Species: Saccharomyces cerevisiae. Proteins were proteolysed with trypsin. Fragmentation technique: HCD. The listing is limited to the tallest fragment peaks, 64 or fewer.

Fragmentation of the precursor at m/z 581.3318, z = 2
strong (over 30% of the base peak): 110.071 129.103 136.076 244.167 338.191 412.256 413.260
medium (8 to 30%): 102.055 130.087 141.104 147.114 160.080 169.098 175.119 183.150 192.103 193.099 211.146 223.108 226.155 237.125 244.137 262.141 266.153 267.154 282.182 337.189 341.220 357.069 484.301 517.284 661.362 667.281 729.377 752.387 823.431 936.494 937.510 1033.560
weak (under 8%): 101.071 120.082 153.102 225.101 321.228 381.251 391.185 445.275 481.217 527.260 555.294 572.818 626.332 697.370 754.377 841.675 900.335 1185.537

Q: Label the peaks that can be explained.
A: imm Y = 136.076, y1-18 = 129.103, y9 = 1033.560, y1 = 147.114, y7 = 823.431, imm E = 102.055, y2 = 262.141, y1-17 = 130.087, b2 = 226.155, int PIA = 282.182, y6 = 752.387, y9^2 = 517.284, precursor-17^2 = 572.818, y3 = 391.185, int PIAV = 381.251, b3-18 = 321.228

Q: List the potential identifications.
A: KPIAVYVEDK
Estimated probability: 0.99

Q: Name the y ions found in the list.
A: y1, y2, y3, y6, y7 and y9.

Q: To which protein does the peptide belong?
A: Dihydrolipoyllysine-residue acetyltransferase component of pyruvate dehydrogenase complex, mitochondrial (LAT1, P12695), residues 104 to 113.

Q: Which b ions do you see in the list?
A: b2.